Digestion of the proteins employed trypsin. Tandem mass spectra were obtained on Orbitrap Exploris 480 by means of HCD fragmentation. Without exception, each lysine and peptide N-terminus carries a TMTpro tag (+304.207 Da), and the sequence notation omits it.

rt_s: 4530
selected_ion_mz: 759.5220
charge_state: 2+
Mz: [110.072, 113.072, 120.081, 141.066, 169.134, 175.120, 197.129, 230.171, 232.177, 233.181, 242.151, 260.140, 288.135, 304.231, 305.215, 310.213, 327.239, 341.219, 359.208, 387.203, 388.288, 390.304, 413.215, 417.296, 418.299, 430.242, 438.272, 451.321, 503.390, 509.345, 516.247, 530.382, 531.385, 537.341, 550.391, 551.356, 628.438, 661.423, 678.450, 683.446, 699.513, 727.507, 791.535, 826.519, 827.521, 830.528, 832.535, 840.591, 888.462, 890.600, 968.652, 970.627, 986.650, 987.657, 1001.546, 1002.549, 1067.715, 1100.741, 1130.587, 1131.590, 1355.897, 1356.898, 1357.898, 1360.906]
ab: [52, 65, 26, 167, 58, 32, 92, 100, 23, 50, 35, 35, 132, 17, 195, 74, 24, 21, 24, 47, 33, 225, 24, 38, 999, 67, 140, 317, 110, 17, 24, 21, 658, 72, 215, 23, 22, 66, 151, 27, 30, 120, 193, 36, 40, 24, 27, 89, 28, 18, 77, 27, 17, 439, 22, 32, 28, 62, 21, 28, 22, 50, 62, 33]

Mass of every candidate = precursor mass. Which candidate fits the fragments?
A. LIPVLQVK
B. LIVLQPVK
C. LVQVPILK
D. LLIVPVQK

A, LIPVLQVK. Count of matched b and y ions: 14 for A, 8 for B, 4 for C and 8 for D.

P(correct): 99%
Fragment ions:
169.13 internal PV-CO
197.13 internal PV
242.15 internal LQ
305.22 cleaved tag
310.21 internal IPV
341.22 internal VLQ
390.30 a1+
418.30 b1+
438.27 internal PVLQ
451.32 y1+
503.39 a2+
531.39 b2+
537.34 internal PVLQV
550.39 y2+
628.44 b3+
661.42 y3-NH3+
678.45 y3+
699.51 a4+
727.51 b4+
791.54 y4+
840.59 b5+
890.60 y5+
968.65 b6+
970.63 y6-NH3+
987.66 y6+
1067.72 b7+
1100.74 y7+